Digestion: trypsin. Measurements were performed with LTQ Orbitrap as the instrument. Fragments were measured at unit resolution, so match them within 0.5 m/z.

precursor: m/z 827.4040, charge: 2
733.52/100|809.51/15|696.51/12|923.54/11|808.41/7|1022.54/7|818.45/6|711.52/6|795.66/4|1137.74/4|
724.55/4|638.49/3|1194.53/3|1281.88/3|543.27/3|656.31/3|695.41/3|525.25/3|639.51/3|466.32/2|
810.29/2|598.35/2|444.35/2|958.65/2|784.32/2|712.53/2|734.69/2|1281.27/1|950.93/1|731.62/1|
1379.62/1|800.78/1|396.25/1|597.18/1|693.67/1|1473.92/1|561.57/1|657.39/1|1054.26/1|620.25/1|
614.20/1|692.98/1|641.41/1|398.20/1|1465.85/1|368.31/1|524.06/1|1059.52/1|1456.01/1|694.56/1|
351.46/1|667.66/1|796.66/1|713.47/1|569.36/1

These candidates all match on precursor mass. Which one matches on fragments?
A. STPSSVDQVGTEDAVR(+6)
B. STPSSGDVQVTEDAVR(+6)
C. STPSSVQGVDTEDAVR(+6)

Answer: B (STPSSGDVQVTEDAVR(+6)). The b and y ion matches total 12 for A, 18 for B and 12 for C.

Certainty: firm
What each peak is: 466.32 = y4; 696.51 = y6; 795.66 = y7; 923.54 = y8; 1022.54 = y9; 1137.74 = y10; 1281.88 = y12; 733.52 = y14²⁺; 724.55 = y14-H2O²⁺; 818.45 = p-H2O²⁺; 796.66 = y7 isotope